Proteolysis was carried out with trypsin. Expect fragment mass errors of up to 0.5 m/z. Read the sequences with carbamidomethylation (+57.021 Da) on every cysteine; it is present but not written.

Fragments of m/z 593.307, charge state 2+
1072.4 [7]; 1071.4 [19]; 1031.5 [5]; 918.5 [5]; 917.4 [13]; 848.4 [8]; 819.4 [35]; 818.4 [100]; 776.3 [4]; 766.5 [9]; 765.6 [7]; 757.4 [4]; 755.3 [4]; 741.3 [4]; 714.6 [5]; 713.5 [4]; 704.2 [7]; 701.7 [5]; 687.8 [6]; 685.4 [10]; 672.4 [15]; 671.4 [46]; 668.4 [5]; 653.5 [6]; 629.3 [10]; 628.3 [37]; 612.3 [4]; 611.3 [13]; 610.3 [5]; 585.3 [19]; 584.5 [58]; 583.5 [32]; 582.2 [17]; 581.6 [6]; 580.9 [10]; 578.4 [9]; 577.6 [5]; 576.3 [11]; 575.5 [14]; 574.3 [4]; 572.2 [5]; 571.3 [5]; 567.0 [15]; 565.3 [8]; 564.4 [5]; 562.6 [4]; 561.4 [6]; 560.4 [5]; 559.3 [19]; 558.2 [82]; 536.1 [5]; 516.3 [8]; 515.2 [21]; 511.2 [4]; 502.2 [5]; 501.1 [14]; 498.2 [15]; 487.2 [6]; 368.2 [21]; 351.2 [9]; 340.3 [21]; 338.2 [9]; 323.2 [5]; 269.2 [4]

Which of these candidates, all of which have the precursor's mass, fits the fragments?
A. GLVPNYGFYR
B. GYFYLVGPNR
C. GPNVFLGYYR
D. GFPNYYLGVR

C; GPNVFLGYYR. How many b and y ions does each candidate match? 5 for A, 3 for B, 14 for C and 1 for D.

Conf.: confident, 99%
Ion assignments: 818.4 y6+, 558.2 y4+, 584.5 p-H2O++, 671.4 y5+, 628.3 b6+, 819.4 y6+ isotope, 368.2 b4+, 515.2 b5+, 559.3 y4+ isotope, 672.4 y5+ isotope, 498.2 b5-NH3+, 501.1 y3+, 917.4 y7+, 611.3 b6-NH3+, 629.3 b6+ isotope, 685.4 b7+, 338.2 y2+, 351.2 b4-NH3+, 848.4 b8+, 668.4 b7-NH3+, 918.5 y7+ isotope, 610.3 b6-H2O+, 502.2 y3+ isotope, 1031.5 y8+, 612.3 b6-NH3+ isotope, 269.2 b3+